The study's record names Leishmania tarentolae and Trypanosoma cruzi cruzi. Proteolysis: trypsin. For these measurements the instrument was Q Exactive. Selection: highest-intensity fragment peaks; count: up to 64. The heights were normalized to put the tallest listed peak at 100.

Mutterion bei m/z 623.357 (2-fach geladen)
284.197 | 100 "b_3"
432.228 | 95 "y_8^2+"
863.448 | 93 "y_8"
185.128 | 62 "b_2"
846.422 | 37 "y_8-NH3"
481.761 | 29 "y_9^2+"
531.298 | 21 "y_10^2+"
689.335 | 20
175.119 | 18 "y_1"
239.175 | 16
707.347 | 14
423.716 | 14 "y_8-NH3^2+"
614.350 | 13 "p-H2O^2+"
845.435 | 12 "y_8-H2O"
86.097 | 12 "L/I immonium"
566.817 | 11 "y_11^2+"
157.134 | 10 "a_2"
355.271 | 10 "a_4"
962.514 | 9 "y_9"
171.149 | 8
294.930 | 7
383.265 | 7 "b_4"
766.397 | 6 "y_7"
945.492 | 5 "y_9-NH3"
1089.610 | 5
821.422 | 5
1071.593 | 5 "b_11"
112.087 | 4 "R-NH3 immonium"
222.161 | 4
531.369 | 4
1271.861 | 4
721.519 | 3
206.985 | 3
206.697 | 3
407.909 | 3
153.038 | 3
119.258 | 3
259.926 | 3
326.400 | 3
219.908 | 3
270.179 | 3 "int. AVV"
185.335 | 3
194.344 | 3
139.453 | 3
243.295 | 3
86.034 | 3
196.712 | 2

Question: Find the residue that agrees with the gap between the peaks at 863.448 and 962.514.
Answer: They sit 99.066 apart, and that matches valine (V) (residue mass 99.068).

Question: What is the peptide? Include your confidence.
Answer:
1. LAVVPGSSFGRR (firm, 99%)

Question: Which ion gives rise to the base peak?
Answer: m/z 284.197 is b_3: the first 3 residues (LAV), charge 1+.

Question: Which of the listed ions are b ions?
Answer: b2, b3, b4 and b11.

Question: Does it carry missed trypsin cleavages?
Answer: It contains 1, located after R11.